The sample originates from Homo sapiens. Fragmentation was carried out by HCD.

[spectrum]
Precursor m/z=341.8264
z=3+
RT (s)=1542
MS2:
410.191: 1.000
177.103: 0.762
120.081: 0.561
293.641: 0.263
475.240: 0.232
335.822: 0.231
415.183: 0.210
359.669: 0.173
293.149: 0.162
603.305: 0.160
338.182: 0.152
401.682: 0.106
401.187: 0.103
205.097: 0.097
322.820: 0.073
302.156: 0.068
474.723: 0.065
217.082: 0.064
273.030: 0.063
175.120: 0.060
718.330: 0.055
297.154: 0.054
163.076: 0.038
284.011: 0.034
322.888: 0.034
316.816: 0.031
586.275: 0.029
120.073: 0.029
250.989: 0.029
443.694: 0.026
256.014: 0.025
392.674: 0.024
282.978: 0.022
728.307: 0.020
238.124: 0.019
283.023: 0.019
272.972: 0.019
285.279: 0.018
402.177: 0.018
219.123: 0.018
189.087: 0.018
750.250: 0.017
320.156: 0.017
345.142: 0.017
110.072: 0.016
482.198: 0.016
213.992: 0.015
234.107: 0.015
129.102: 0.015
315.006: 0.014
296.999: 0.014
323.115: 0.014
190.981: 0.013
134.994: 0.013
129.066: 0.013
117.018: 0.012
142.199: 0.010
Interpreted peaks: 175.120 -> y1 +R, 338.182 -> y2 +Y, 475.240 -> y3 +H, 238.124 -> y3++, 603.305 -> y4 +Q, 302.156 -> y4++, 718.330 -> y5 +D, 359.669 -> y5++, 410.191 -> y6++ +T, 322.820 -> y7+++ +F, 205.097 -> b2 +GF, 586.275 -> y4-NH3, 293.641 -> y4-NH3++, 401.187 -> y6-H2O++, 401.682 -> y6-NH3++, 474.723 -> y7-H2O++, 177.103 -> a2, 335.822 -> precursor-H2O+++, 189.087 -> int TD-CO, 217.082 -> int TD, 345.142 -> int TDQ, 482.198 -> int TDQH, 110.072 -> immonium H, 120.081 -> immonium F
Putative peptide: GFTDQHYR 0.99
PTMs: none
Bond coverage: 7 of 7
Taxon: Homo sapiens
Order not shown by the fragments: none